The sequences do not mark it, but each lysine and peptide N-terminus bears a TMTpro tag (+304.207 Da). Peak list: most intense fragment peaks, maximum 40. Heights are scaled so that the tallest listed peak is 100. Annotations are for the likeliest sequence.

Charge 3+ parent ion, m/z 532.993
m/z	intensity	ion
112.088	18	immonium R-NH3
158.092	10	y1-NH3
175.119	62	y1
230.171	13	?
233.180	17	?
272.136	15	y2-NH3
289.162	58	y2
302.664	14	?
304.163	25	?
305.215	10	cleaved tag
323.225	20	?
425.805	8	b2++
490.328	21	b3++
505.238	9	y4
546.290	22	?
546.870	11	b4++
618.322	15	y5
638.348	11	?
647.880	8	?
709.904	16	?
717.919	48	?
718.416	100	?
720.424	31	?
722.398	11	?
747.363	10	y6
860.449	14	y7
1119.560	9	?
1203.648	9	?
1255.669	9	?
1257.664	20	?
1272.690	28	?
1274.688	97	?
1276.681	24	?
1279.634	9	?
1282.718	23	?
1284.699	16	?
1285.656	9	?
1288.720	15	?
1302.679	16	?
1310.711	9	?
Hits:
* KLELSENR: 0.99
Calculated mass: 1595.9492 Da | Bonds covered: 6 of 7 | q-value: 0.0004 | Observed mass: 1595.957 Da | Order not shown by the fragments: S5-E6

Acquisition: The material is from Mus musculus. Cleaved with trypsin. The mass spectrometer used was Q Exactive HF-X, with HCD as the fragmentation method.